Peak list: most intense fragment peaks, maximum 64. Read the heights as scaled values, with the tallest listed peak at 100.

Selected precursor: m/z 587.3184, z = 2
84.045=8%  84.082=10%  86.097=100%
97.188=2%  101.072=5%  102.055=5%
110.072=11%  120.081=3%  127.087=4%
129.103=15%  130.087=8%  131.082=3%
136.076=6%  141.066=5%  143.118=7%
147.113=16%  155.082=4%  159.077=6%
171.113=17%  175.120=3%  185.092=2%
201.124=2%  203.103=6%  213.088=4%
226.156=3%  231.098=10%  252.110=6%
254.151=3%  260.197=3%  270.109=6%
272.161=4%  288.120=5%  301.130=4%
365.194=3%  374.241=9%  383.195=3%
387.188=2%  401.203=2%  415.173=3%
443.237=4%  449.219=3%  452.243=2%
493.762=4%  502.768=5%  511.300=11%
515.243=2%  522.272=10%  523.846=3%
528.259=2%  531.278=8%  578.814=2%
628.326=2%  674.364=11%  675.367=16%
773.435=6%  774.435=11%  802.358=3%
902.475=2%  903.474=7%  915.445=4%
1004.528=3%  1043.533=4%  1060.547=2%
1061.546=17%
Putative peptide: IGTEVYHNLK (0.99)
Modifications: none; Formula: C53H84N14O16; Theoretical neutral mass: 1172.6190 Da; Mass error: +2.8 ppm; Bond coverage: 9 of 9; Precursor neutral mass: 1172.622 Da; Order not shown by the fragments: none
Explained peaks: 147.11 -> y1; 260.20 -> y2; 374.24 -> y3; 511.30 -> y4; 674.36 -> y5; 773.44 -> y6; 902.48 -> y7; 1060.55 -> y9; 171.11 -> b2; 272.16 -> b3; 401.20 -> b4; 129.10 -> y1-H2O; 130.09 -> y1-NH3; 254.15 -> b3-H2O; 383.20 -> b4-H2O; 143.12 -> a2; 131.08 -> internal GT-CO; 141.07 -> internal GT-H2O; 159.08 -> internal GT; 203.10 -> internal TE-CO; 213.09 -> internal TE-H2O; 231.10 -> internal TE; 252.11 -> internal HN; 270.11 -> internal GTE-H2O; 288.12 -> internal GTE; 301.13 -> internal YH; 365.19 -> internal HNL; 387.19 -> internal GTEV; 415.17 -> internal YHN; 528.26 -> internal YHNL; 84.05 -> immonium E-H2O; 84.08 -> immonium K-NH3; 86.10 -> immonium L/I; 102.06 -> immonium E; 110.07 -> immonium H; 136.08 -> immonium Y

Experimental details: The protease used was trypsin. Spectra from Q Exactive HF.